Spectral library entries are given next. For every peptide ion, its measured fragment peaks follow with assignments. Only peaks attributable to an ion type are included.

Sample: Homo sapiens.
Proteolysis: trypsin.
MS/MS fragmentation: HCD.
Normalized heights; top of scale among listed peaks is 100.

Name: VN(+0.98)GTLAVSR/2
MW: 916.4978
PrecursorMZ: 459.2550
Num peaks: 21
158.092 4 y1-NH3
175.119 20 y1
187.107 4 a2
187.143 6 int. TL-CO
215.102 8 b2
215.138 5 int. TL
245.125 4 y2-NH3
256.092 8 int. N(+0.98)GT-H2O
258.144 5 int. AVS
262.151 9 y2
274.104 6 int. N(+0.98)GT
343.205 4 y3-H2O
361.219 12 y3
400.715 6 y8-H2O 2+
432.255 39 y4
545.340 24 y5
646.387 13 y6
685.396 4 y7-H2O
703.408 26 y7
800.423 13 y8-H2O
818.435 100 y8
Certainty: 99%